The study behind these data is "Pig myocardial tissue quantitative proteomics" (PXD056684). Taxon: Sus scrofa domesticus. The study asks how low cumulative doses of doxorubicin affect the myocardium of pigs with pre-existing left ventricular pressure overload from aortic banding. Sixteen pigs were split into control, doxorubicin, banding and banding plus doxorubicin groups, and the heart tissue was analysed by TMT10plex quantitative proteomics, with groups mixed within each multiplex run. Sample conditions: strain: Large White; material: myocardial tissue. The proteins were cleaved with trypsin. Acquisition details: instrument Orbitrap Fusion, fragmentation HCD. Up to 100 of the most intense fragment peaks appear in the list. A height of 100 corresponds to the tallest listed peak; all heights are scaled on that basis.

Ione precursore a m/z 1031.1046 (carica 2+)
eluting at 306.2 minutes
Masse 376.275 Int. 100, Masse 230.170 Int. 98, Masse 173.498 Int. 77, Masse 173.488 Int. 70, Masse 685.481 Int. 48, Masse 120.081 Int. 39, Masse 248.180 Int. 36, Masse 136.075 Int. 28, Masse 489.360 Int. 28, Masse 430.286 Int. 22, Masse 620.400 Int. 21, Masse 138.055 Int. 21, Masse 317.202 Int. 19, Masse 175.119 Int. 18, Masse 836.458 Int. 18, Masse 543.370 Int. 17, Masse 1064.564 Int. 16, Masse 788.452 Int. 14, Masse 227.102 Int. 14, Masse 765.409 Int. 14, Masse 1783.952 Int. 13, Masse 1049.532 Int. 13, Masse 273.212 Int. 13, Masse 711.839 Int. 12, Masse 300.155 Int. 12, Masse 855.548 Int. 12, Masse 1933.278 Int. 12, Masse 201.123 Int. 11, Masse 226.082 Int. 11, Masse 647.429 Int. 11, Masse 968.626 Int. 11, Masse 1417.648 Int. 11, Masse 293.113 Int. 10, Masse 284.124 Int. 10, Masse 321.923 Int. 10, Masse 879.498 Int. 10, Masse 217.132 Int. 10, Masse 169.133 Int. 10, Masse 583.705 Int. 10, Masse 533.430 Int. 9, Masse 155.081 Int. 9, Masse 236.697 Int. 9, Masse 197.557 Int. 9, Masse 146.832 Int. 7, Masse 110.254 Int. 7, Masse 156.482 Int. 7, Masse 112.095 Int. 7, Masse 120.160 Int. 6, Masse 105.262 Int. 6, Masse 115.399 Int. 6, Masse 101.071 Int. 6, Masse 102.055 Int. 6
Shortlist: {"(+229.16)-SLLQAILQTEDMLK(+229.16)": 0.99}
Modifications: a TMT 6/10/11-plex tag on the N-terminus and a TMT 6/10/11-plex tag on K14 | Precursor error: -0.5 ppm | Residues whose order the peaks leave open: Q4-I6, Q8-D11
Annotated peaks: 376.275 (y1), 489.360 (y2), 620.400 (y3), 317.202 (b1), 430.286 (b2), 543.370 (b3), 855.548 (b6), 968.626 (b7), 101.071 (immonium Q), 102.055 (immonium E), 230.170 (whole tag)